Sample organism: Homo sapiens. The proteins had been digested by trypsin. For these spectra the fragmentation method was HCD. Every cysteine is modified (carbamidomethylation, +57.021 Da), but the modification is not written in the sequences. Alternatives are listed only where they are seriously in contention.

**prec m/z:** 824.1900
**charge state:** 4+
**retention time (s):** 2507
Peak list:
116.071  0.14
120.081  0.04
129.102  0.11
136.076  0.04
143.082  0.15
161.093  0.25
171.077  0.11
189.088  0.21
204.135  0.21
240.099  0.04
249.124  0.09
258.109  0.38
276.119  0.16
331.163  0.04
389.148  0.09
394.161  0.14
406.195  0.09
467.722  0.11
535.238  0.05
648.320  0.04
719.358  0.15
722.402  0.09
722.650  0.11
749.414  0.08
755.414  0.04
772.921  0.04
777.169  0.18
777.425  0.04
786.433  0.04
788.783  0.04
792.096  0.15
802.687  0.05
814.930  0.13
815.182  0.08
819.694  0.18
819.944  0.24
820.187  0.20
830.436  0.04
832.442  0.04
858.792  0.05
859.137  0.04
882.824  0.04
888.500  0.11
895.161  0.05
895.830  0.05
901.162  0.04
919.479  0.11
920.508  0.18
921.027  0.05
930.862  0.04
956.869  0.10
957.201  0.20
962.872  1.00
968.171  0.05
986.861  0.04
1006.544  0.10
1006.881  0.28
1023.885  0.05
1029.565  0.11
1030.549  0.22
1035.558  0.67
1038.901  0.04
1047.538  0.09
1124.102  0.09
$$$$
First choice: STSMPQLGERSGVIRVKQYKQSLAIESDGK as its M+1 isotope
Estimated confidence: fairly confident, 85%
PTMs: none | Chemical formula: C140H238N42O47S | Intensity explained: 65% | Cleavages seen: 11 of 29 | Protein: Phosphatidylcholine transfer protein (PCTP, Q9UKL6) | Stretches of unproven order: S1-T2, P5-K20, S27-D28, G29-K30
Assignments: 204.135 y2 | 406.195 y4 | 535.238 y5 | 648.320 y6 | 719.358 y7 | 832.442 y8 | 919.479 y9 | 1047.538 y10 | 962.872 y26³⁺ | 1006.544 y27³⁺ | 1035.558 y28³⁺ | 189.088 b2 | 276.119 b3 | 749.414 b20³⁺ | 792.096 b21³⁺ | 858.792 b23³⁺ | 1030.549 b28³⁺ | 129.102 y1-H2O | 171.077 b2-H2O | 258.109 b3-H2O | 389.148 b4-H2O | 161.093 a2 | 819.694 p-NH3⁴⁺ | 136.076 Imm-Y | 819.944 p-NH3⁴⁺+i | 820.187 p-NH3⁴⁺+2i | 1006.881 y27³⁺+i